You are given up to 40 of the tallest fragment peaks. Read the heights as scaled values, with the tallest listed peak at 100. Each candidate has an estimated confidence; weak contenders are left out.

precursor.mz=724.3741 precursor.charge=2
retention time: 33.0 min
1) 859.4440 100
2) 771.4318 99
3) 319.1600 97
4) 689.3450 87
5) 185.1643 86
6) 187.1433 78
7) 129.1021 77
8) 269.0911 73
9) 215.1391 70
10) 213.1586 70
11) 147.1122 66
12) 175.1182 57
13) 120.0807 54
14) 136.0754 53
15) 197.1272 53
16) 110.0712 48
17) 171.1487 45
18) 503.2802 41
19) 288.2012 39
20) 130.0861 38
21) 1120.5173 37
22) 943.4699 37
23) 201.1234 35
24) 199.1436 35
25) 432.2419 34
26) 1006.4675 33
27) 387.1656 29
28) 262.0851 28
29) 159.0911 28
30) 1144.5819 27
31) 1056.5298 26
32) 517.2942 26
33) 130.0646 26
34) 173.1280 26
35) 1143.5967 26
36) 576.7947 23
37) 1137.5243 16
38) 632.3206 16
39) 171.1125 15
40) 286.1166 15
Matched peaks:
y1-18: 129.1021
y1-17: 130.0861
y1: 147.1122
int GL: 171.1125
a2: 187.1433
b2-18: 197.1272
b2: 215.1391
int NM[Oxidation]: 262.0851
y3: 319.1600
y4: 432.2419
y5: 503.2802
y6: 632.3206
y7: 689.3450
y9: 859.4440
y10: 1006.4675
y11-64: 1056.5298
y11: 1120.5173
Best match: ITLNM[Oxidation]GLGEAIGDK - 99%
Modified residues: oxidation on M5; Calculated mass: 1446.7388 Da; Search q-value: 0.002; Measured neutral mass: 1446.734 Da

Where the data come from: Enzyme used for proteolysis: trypsin. Spectra from Q Exactive.